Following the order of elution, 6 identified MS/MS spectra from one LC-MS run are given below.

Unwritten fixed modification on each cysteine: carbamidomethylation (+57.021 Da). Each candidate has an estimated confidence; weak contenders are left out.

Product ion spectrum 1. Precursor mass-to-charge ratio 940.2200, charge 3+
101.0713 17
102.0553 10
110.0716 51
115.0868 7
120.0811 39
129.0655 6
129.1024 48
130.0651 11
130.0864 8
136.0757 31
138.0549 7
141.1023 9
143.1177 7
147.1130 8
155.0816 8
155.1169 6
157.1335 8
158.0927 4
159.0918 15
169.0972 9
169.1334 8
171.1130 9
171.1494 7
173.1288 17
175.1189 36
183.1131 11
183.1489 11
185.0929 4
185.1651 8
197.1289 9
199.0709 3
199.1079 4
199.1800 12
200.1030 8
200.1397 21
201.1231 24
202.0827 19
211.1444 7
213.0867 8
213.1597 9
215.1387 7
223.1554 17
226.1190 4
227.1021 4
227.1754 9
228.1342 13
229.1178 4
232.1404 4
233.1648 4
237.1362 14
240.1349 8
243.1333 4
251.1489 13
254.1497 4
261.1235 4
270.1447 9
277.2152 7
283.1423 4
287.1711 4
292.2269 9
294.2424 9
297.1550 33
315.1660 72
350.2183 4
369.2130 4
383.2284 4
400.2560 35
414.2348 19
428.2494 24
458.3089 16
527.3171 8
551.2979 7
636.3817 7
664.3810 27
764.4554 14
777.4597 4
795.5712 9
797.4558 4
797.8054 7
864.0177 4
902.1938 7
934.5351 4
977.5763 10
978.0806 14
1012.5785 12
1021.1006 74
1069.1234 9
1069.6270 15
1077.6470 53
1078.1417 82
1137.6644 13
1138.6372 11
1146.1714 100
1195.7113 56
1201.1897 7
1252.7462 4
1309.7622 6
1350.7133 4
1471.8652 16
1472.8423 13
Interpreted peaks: 175.1189 is y1 | 232.1404 is y2 | 458.3089 is y4 | 1471.8652 is y13 | 864.0177 is y15 2+ | 977.5763 is y17 2+ | 1021.1006 is y18 2+ | 1077.6470 is y19 2+ | 1146.1714 is y20 2+ | 1195.7113 is y21 2+ | 902.1938 is y24 3+ | 201.1231 is b2 | 315.1660 is b3 | 428.2494 is b4 | 527.3171 is b5 | 664.3810 is b6 | 777.4597 is b7 | 158.0927 is y1-NH3 | 1012.5785 is y18-NH3 2+ | 1069.1234 is y19-NH3 2+ | 1137.6644 is y20-NH3 2+ | 183.1131 is b2-H2O | 297.1550 is b3-H2O | 173.1288 is a2 | 287.1711 is a3 | 400.2560 is a4 | 636.3817 is a6 | 143.1177 is int LG-CO | 171.1130 is int LG | 185.1651 is int IV-CO | 197.1289 is int TL-H2O | 199.1800 is int LL-CO | 200.1397 is int NI-CO | 202.0827 is int SN | 213.1597 is int IV | 215.1387 is int TL | 223.1554 is int HI-CO | 227.1754 is int LL | 228.1342 is int NI | 237.1362 is int VH | 243.1333 is int EL | 251.1489 is int HI | 350.2183 is int IVH | 414.2348 is int SNIV | 101.0713 is immonium Q | 102.0553 is immonium E | 110.0716 is immonium H | 120.0811 is immonium F | 978.0806 is y17 2+ iso1 | 1069.6270 is y19-NH3 2+ iso1 | 1078.1417 is y19 2+ iso1
Putative peptide: ISNIVHISNLVRPFTLGQLKELLGR picked at isotope +1
Est. probability: 90%
Chemical formula: C128H217N37O34
Monoisotopic mass: 2816.6389 Da
Protein match: Apoptotic chromatin condensation inducer in the nucleus (ACIN1, Q9UKV3)
Location: 1010-1034

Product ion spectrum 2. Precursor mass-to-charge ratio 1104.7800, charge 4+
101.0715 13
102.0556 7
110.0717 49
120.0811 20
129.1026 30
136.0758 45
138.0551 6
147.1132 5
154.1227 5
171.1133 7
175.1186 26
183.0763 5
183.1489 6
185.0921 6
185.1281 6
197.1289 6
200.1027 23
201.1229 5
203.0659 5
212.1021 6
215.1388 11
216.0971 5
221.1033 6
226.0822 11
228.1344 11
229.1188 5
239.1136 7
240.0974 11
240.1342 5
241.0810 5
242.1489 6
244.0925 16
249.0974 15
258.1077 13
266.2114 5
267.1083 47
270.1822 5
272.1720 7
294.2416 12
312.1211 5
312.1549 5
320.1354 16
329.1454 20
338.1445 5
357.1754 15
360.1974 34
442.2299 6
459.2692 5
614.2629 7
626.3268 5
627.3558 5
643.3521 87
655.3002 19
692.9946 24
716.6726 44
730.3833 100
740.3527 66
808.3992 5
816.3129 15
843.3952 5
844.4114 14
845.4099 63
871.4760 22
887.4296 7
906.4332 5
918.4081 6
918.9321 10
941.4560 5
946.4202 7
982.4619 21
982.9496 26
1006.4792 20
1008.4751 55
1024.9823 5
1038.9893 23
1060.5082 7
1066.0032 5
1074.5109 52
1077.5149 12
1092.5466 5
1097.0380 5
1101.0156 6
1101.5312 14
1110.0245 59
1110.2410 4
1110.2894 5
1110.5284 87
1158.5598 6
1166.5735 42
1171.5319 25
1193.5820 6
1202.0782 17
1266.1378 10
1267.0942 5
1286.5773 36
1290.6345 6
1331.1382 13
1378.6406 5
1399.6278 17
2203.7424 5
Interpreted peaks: 175.1186 is y1 | 360.1974 is y3 | 459.2692 is y4 | 643.3521 is y6 | 730.3833 is y7 | 845.4099 is y8 | 1008.4751 is y9 | 1171.5319 is y10 | 1286.5773 is y11 | 1399.6278 is y12 | 1290.6345 is y23 2+ | 267.1083 is b2 | 338.1445 is b3 | 614.2629 is b5 | 816.3129 is b7 | 918.4081 is b16 2+ | 982.4619 is b17 2+ | 655.3002 is b17 3+ | 1038.9893 is b18 2+ | 692.9946 is b18 3+ | 1074.5109 is b19 2+ | 716.6726 is b19 3+ | 1110.0245 is b20 2+ | 740.3527 is b20 3+ | 1166.5735 is b21 2+ | 1202.0782 is b22 2+ | 844.4114 is b23 3+ | 887.4296 is b24 3+ | 626.3268 is y6-NH3 | 357.1754 is y7-NH3 2+ | 249.0974 is b2-H2O | 320.1354 is b3-H2O | 1066.0032 is b19-NH3 2+ | 1101.0156 is b20-H2O 2+ | 1193.5820 is b22-NH3 2+ | 239.1136 is a2 | 185.0921 is int SP | 185.1281 is int LA | 200.1027 is int AQ | 201.1229 is int DL-CO | 203.0659 is int SD | 216.0971 is int QD-CO | 228.1344 is int LN | 229.1188 is int DL | 240.0974 is int EQ-H2O | 242.1489 is int QI | 244.0925 is int QD | 258.1077 is int EQ | 329.1454 is int AQE | 442.2299 is int EQIA | 101.0715 is immonium Q | 102.0556 is immonium E | 110.0717 is immonium H | 120.0811 is immonium F | 136.0758 is immonium Y | 1110.5284 is b20 2+ iso1
Putative peptide: HEAFESDLAAHQDRVEQIAAIAQELNELDYYDSPSVNAR picked at isotope +1
Est. probability: 90%
Chemical formula: C190H288N54O68
Monoisotopic mass: 4414.0738 Da
Protein match: Alpha-actinin-1 (ACTN1, P12814)
Location: 437-475

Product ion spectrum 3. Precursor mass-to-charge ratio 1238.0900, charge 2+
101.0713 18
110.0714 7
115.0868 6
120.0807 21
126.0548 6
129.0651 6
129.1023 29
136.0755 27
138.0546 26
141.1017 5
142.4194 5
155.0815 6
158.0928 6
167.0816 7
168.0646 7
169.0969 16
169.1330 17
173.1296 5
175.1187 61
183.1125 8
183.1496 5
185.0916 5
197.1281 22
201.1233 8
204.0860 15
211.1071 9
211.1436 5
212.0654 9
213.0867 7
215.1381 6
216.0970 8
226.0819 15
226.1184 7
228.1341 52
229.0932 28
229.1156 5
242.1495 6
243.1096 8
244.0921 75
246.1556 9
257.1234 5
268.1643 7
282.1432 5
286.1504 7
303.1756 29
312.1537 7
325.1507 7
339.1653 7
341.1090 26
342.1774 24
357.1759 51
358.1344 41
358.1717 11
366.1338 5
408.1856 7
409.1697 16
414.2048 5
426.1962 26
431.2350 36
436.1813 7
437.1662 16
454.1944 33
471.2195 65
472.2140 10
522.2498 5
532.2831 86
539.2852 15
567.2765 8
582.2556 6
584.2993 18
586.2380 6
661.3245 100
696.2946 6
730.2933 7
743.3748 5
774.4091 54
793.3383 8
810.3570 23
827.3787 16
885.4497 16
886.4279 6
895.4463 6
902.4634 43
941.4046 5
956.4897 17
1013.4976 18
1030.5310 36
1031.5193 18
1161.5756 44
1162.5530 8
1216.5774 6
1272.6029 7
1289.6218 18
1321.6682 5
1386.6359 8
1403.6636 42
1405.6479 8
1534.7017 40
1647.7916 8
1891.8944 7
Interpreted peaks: 175.1187 is y1 | 303.1756 is y2 | 431.2350 is y3 | 532.2831 is y4 | 661.3245 is y5 | 774.4091 is y6 | 902.4634 is y7 | 1030.5310 is y8 | 1161.5756 is y9 | 1289.6218 is y10 | 1403.6636 is y11 | 1534.7017 is y12 | 1647.7916 is y13 | 228.1341 is b2 | 342.1774 is b3 | 471.2195 is b4 | 584.2993 is b5 | 827.3787 is b7 | 158.0928 is y1-NH3 | 286.1504 is y2-NH3 | 414.2048 is y3-NH3 | 885.4497 is y7-NH3 | 1013.4976 is y8-NH3 | 1272.6029 is y10-NH3 | 1386.6359 is y11-NH3 | 211.1071 is b2-NH3 | 325.1507 is b3-NH3 | 454.1944 is b4-NH3 | 567.2765 is b5-NH3 | 810.3570 is b7-NH3 | 201.1233 is int ID-CO | 216.0970 is int NE-CO | 226.0819 is int NE-H2O | 229.0932 is int NN | 229.1156 is int ID | 242.1495 is int QL | 243.1096 is int NQ | 244.0921 is int NE | 257.1234 is int QQ | 339.1653 is int NEI-H2O | 357.1759 is int NEI | 358.1344 is int NNE | 358.1717 is int TQQ | 101.0713 is immonium Q
Putative peptide: INNEIDQLMNQMQQIETQQR picked at isotope +1
Est. probability: 90%
Chemical formula: C100H168N32O37S2
Monoisotopic mass: 2473.1690 Da
Protein match: Structural maintenance of chromosomes protein 3 (SMC3, Q9UQE7)
Location: 707-726

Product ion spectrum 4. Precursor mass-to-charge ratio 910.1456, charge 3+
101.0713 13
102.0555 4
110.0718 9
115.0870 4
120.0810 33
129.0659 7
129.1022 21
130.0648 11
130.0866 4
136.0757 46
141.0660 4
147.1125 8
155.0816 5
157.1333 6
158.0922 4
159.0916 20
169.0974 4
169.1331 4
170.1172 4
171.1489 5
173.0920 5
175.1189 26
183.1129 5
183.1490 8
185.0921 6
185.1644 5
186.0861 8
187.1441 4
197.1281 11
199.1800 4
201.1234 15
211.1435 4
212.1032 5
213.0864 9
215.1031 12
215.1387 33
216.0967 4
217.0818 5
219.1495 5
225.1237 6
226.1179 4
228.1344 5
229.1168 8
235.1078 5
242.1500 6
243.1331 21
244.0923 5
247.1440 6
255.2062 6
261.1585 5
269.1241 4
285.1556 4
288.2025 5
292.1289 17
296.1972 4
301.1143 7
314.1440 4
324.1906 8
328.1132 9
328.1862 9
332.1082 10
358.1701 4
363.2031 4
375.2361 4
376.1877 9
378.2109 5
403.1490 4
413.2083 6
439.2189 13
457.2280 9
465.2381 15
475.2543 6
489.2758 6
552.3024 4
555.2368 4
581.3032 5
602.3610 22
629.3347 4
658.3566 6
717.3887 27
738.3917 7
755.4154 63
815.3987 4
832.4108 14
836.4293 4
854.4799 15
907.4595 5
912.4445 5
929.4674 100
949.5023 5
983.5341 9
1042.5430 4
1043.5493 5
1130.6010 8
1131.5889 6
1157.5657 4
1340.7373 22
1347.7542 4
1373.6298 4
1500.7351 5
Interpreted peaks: 175.1189 is y1 | 658.3566 is y6 | 755.4154 is y7 | 378.2109 is y7 2+ | 854.4799 is y8 | 983.5341 is y9 | 1130.6010 is y10 | 1340.7373 is y12 | 1500.7351 is y13 | 907.4595 is y16 2+ | 243.1331 is b2 | 457.2280 is b4 | 717.3887 is b6 | 158.0922 is y1-NH3 | 738.3917 is y7-NH3 | 225.1237 is b2-H2O | 324.1906 is b3-H2O | 439.2189 is b4-H2O | 552.3024 is b5-H2O | 102.0555 is a1 | 215.1387 is a2 | 269.1241 is int GPN | 285.1556 is int VGQ | 314.1440 is int GQQ | 328.1862 is int LVD | 376.1877 is int DIF | 475.2543 is int VDIF | 581.3032 is int PGPNSK | 101.0713 is immonium Q | 120.0810 is immonium F
Putative peptide: ELVDIFVVGQQCPLFEVPGPNSKR
Est. probability: 99%
Chemical formula: C123H194N32O36S
Monoisotopic mass: 2727.4054 Da
Protein match: Transcription initiation factor TFIID subunit 1 (TAF1, P21675)
Location: 796-819

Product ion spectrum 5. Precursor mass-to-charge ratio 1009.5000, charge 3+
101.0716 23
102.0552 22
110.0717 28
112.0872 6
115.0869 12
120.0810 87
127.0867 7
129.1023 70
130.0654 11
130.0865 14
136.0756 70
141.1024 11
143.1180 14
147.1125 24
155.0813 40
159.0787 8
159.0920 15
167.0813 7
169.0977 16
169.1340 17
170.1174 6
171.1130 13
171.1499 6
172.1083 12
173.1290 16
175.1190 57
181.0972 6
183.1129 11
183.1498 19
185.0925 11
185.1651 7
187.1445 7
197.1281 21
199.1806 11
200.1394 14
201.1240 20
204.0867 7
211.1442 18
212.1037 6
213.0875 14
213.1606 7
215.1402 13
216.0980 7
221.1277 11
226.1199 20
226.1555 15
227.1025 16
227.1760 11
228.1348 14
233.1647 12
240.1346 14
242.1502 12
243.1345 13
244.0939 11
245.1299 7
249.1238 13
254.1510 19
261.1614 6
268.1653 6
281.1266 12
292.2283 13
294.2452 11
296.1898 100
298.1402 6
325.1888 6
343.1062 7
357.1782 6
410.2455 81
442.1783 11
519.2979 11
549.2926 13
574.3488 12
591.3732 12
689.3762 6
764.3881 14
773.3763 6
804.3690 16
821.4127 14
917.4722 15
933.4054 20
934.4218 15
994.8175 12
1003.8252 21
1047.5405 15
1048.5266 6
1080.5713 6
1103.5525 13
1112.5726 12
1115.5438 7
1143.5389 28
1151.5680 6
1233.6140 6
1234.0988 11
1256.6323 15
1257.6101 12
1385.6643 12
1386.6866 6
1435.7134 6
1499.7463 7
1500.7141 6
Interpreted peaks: 175.1190 is y1 | 591.3732 is y4 | 296.1898 is y4 2+ | 410.2455 is y6 2+ | 549.2926 is y8 2+ | 764.3881 is y12 2+ | 821.4127 is y13 2+ | 1047.5405 is y17 2+ | 213.0875 is b2 | 804.3690 is b7 | 933.4054 is b8 | 1143.5389 is b10 | 1256.6323 is b11 | 1385.6643 is b12 | 574.3488 is y4-NH3 | 689.3762 is y5-NH3 | 917.4722 is y7-NH3 | 1103.5525 is y18-NH3 2+ | 185.0925 is a2 | 1115.5438 is a10 | 1003.8252 is prec-NH3 3+ | 357.1782 is int LEN | 101.0716 is immonium Q | 102.0552 is immonium E | 112.0872 is immonium R-NH3 | 120.0810 is immonium F | 136.0756 is immonium Y
Putative peptide: [Gln->pyro-Glu]-QTYGNTREPLLENLTSEYDLDLFRR
Est. probability: 90%
Chemical formula: C133H204N36O45
Monoisotopic mass: 3025.4781 Da
Protein match: Histone acetyltransferase KAT7 (KAT7, O95251)
Location: 288-312

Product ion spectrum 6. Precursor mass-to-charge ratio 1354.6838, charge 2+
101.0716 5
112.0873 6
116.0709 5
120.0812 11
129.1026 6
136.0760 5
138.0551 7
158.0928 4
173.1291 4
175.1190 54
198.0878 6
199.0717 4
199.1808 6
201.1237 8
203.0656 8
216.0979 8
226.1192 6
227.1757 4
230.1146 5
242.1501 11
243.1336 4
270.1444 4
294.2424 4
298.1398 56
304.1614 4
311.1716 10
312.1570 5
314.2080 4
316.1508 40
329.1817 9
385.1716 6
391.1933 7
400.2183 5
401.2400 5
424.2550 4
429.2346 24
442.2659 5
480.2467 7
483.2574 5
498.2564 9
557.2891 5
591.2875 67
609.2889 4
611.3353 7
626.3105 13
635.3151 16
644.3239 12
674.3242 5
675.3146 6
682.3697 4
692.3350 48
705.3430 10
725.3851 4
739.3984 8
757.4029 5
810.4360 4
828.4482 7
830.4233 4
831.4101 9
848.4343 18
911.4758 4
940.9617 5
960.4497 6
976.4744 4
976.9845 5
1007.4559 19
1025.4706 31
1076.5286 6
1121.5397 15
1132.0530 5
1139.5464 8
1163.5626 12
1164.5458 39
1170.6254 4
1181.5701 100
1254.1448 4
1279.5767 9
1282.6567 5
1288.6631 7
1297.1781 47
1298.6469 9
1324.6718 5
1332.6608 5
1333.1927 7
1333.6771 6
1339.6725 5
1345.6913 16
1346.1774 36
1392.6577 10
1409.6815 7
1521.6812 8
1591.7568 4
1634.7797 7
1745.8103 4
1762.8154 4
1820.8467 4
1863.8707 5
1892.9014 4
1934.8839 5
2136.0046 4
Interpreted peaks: 175.1190 is y1 | 304.1614 is y2 | 391.1933 is y3 | 635.3151 is y5 | 692.3350 is y6 | 848.4343 is y7 | 1181.5701 is y10 | 1409.6815 is y12 | 705.3430 is y12 2+ | 940.9617 is y16 2+ | 976.4744 is y17 2+ | 1076.5286 is y19 2+ | 1297.1781 is y23 2+ | 203.0656 is b2 | 316.1508 is b3 | 429.2346 is b4 | 557.2891 is b5 | 644.3239 is b6 | 757.4029 is b7 | 828.4482 is b8 | 1170.6254 is b11 | 158.0928 is y1-NH3 | 674.3242 is y6-H2O | 675.3146 is y6-NH3 | 830.4233 is y7-H2O | 831.4101 is y7-NH3 | 960.4497 is y8-NH3 | 1163.5626 is y10-H2O | 1164.5458 is y10-NH3 | 1279.5767 is y11-NH3 | 1392.6577 is y12-NH3 | 1521.6812 is y13-NH3 | 1634.7797 is y14-NH3 | 1863.8707 is y16-NH3 | 1132.0530 is y20-NH3 2+ | 1288.6631 is y23-NH3 2+ | 298.1398 is b3-H2O | 626.3105 is b6-H2O | 739.3984 is b7-H2O | 810.4360 is b8-H2O | 911.4758 is b9-H2O | 1282.6567 is b12-NH3 | 401.2400 is a4 | 1346.1774 is prec-NH3 2+ | 173.1291 is int SL-CO | 198.0878 is int QS-H2O | 199.1808 is int LI-CO | 201.1237 is int SL | 216.0979 is int QS | 227.1757 is int LI | 230.1146 is int TQ | 242.1501 is int IQ | 243.1336 is int LE | 311.1716 is int IQS-H2O | 314.2080 is int SLI | 329.1817 is int IQS | 400.2183 is int QSLA | 442.2659 is int SLIQ | 101.0716 is immonium Q | 112.0873 is immonium R-NH3 | 120.0812 is immonium F | 976.9845 is y17 2+ iso1
Putative peptide: DSLIQSLATQLELDGFERGPFSER
Est. probability: 99%
Chemical formula: C118H186N32O41
Monoisotopic mass: 2707.3453 Da
Protein match: DNA repair protein RAD50 (RAD50, Q92878)
Location: 368-391

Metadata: The sample is from Homo sapiens. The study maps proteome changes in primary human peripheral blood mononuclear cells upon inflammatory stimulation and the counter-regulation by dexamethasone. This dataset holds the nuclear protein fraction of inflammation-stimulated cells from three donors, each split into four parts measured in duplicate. Experimental condition: material: peripheral blood mononuclear cells; treatment: inflammatory stimulation; extract: nuclear proteins; method: Q Exactive LC-MS/MS. Proteins were proteolysed with trypsin. MS/MS fragmentation: HCD.